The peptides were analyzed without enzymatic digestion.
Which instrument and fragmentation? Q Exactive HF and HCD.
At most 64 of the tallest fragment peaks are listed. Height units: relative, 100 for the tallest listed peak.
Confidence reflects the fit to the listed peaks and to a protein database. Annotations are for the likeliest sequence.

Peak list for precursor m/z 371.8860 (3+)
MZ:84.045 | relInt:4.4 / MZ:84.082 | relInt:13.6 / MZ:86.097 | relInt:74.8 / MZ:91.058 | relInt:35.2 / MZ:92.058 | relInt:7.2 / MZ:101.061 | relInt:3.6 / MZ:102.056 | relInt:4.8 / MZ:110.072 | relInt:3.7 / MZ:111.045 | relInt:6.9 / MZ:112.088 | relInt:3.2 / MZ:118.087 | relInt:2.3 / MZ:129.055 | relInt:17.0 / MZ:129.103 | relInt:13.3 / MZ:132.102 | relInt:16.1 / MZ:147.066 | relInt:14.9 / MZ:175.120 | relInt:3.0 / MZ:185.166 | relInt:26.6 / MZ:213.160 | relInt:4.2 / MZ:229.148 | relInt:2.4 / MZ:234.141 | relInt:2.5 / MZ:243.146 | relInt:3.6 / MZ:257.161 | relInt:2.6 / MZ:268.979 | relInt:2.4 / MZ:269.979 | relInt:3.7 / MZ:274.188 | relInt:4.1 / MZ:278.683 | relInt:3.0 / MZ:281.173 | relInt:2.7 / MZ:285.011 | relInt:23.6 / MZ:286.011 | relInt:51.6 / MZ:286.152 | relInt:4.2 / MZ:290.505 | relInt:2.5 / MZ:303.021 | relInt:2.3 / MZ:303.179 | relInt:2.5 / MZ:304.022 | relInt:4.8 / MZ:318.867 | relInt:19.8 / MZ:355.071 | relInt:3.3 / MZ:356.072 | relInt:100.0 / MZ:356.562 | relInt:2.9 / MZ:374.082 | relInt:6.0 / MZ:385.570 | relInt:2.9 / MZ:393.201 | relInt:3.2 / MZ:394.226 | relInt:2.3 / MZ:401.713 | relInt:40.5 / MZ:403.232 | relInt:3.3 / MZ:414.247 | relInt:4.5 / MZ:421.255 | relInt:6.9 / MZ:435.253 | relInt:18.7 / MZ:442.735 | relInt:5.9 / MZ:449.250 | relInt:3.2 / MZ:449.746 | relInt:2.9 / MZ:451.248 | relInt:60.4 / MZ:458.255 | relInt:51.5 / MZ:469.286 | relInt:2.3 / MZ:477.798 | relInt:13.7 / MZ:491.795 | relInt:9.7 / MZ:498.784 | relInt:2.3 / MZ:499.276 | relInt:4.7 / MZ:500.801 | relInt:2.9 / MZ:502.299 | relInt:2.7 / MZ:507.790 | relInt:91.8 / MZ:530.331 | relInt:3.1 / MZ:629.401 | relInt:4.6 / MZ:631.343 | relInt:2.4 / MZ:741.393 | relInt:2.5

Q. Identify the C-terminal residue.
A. The residue is valine (V).

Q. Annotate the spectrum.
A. 118.087 = y1 | 274.188 = y2 | 403.232 = y3 | 502.299 = y4 | 631.343 = y5 | 394.226 = y6(2+) | 451.248 = y7(2+) | 507.790 = y8(2+) | 213.160 = b2 | 498.784 = b8(2+) | 257.161 = y2-17 | 442.735 = y7-17(2+) | 499.276 = y8-17(2+) | 185.166 = a2 | 84.045 = E-18 immonium | 86.097 = L/I immonium | 102.056 = E immonium | 112.088 = R-17 immonium

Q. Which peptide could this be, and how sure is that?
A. VLNREVERV
Posterior probability: 99%

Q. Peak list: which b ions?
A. b2 and b8.